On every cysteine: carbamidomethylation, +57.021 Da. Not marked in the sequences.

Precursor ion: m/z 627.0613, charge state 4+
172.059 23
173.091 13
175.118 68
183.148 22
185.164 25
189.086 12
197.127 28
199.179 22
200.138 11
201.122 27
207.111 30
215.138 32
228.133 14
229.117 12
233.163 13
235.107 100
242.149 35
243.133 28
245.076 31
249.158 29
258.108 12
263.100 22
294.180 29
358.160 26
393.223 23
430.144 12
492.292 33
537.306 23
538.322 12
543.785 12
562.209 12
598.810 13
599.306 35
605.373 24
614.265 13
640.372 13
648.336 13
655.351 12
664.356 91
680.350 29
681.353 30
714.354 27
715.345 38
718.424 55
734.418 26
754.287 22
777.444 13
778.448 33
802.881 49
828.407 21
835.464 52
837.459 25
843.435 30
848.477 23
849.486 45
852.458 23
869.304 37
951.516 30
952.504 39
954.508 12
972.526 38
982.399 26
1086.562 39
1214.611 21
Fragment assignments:
175.118,y1
235.107,a2
263.100,b2
358.160,internal-IDE
393.223,y3
492.292,y4
543.785,y9++
562.209,b5-H2O
598.810,y10-H2O++
599.306,y10-NH3++
605.373,y5
655.351,y11-H2O++
664.356,y11++
734.418,y6
835.464,y7
954.508,y8-H2O
972.526,y8
1086.562,y9
1214.611,y10
Possible sequences:
#1 DFTSEQIDEILQNHTEIVFAR [99%]
Modified residues: none; Formula: C110H169N29O38; Calculated monoisotopic mass: 2504.2183 Da; Intensity explained: 37%; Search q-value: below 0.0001; Source protein: Sodium/potassium-transporting ATPase subunit alpha-3 (Atp1a3, Q6PIC6); Organism: Mus musculus; Observed mass: 2504.216 Da

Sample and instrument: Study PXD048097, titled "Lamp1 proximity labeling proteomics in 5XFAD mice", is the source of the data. The biological source of the sample is Mus musculus. Recorded for this sample: treatment: proximity labeling with Lamp1 bait. The proteins had been digested by trypsin. Precursors were fragmented using HCD; instrument: Q Exactive.